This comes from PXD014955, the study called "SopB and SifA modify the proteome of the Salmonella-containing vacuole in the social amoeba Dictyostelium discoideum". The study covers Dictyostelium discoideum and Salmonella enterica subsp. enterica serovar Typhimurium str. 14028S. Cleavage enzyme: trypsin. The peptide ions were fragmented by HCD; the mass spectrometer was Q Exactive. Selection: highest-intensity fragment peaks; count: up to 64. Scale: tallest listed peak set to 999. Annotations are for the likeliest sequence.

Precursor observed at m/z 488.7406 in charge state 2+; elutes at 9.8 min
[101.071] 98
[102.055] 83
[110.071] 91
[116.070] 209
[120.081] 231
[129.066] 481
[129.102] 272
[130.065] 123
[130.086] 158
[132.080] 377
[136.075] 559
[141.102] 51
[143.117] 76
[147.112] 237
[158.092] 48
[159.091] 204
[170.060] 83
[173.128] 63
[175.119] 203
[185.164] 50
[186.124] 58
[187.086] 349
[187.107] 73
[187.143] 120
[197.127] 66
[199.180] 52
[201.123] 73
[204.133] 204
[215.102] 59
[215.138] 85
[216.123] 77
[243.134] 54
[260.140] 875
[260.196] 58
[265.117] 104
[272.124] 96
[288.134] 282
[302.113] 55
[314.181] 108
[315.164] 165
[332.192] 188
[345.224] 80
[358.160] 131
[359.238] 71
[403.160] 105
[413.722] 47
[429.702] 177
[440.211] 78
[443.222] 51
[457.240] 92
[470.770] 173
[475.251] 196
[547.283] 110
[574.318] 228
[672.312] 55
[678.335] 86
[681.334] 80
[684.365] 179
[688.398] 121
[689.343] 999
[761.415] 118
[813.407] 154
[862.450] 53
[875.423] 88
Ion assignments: y1 +K 147.112; y2 +G 204.133; y3 +Q 332.192; y4 +E(me) 475.251; y5 +V 574.318; y6 +D 689.343; y7 +W 875.423; b2 +TW 288.134; b3 +D 403.160; y1-H2O 129.102; y1-NH3 130.086; y2-H2O 186.124; y2-NH3 187.107; y3-H2O 314.181; y3-NH3 315.164; y4-H2O 457.240; y6-NH3 672.312; y7-NH3++ 429.702; a2 260.140; int. DV 215.102; int. VE(me)-CO 215.138; int. VE(me) 243.134; int. E(me)Q 272.124; int. WD 302.113; int. DVE(me) 358.160; immonium Q 101.071; immonium W 159.091
Candidate: TWDVE(me)QGK (0.90)
Modifications: methylation on E5
Elemental formula: C43H65N11O15
Calculated mass: 975.4662 Da
Precursor mass error: +0.5 ppm
Cleavages seen: 7 of 7
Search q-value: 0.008
From protein: Coronin-A (corA, P27133)
Position in protein: 156-163
Protein's organism: Dictyostelium discoideum
Residues whose order the peaks leave open: none